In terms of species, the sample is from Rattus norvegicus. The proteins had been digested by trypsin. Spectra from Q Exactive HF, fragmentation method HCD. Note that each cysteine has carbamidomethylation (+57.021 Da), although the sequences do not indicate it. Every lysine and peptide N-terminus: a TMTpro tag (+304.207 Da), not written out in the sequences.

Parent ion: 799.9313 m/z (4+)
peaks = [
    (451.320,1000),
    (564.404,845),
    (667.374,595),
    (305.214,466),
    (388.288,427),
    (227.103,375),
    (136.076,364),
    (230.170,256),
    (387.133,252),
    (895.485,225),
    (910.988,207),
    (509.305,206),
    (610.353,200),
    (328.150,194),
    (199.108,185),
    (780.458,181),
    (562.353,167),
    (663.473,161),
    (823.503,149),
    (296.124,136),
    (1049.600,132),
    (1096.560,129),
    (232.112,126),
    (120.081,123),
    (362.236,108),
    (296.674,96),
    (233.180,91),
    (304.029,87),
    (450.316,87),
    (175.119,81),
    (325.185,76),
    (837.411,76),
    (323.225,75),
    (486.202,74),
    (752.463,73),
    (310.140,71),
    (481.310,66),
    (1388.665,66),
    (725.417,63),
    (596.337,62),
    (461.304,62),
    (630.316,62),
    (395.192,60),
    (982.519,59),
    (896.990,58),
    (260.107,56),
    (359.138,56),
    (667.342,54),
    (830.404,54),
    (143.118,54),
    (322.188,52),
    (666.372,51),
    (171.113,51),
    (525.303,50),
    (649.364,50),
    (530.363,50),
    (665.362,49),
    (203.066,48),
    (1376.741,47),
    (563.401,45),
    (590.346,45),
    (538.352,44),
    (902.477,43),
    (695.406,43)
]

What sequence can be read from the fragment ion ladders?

The 4+ precursor at m/z 799.9313 corresponds to a neutral mass of 3195.696 Da.

The y series goes from the C-terminus, and its starting value is water plus a proton (19.018):
y1 451.320: +432.302 = K(+304.21)
y2 564.404: +113.084 = L/I
y3 663.473: +99.069 = V
y4 823.503: +160.030 = C(+57.02)
y6 1049.600: +226.097 = a gap (could be E + P, in either order)
y? 1376.741: +327.141 = a stretch of undetermined residues
Interval from the last y ion to the full peptide (MH+): 1819.96 = a stretch of undetermined residues

b ladder, starting at 1.007 for a proton, read from the N-terminus:
b1 362.236: +361.229 = G with the terminal +304.21
b2 509.305: +147.069 = F
b3 610.353: +101.048 = T
b4 667.374: +57.021 = G
b5 780.458: +113.084 = L/I
b6 895.485: +115.027 = D
b7 982.519: +87.034 = S
b8 1096.560: +114.041 = N
b10 1388.665: +292.105 = a gap (could be E + Y, in either order)

From b 1388.665, y 1376.741 and the neutral mass: 432.30 = K(+304.21)

From these steps alone: GFTGLDSN<gap 292.105>K<gap 327.141><gap 226.097>CVLK. Leu and Ile weigh the same, so both are written L.

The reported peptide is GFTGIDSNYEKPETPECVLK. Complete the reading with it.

YE weighs 292.106, for the gap of 292.105.
PET weighs 327.143, for the gap of 327.141.
PE weighs 226.095, for the gap of 226.097.
Total: 3195.694 Da calculated, 3195.696 Da from the precursor.

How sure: secure
Fragment matches: F immonium = 120.081, Y immonium = 136.076, int. GI-CO = 143.118, int. GI = 171.113, int. TP = 199.108, int. DS = 203.066, int. PE = 227.103, int. CV-CO = 232.112, int. CV = 260.107, tag ion = 305.214, int. PET-H2O = 310.140, int. PET = 328.150, b1 = 362.236, int. PEC = 387.133, y1 = 451.320, a2 = 481.310, int. PECV = 486.202, b2 = 509.305, y6 2+ = 525.303, int. KP = 530.363, int. EK = 562.353, y2 = 564.404, b3 = 610.353, b4-H2O = 649.364, y3 = 663.473, b4 = 667.374, int. YEK = 725.417, a5 = 752.463, b5 = 780.458, y4 = 823.503, b6 = 895.485, b11-NH3 2+ = 902.477, b11 2+ = 910.988, b7 = 982.519, y6 = 1049.600, b8 = 1096.560, y9 = 1376.741, b10 = 1388.665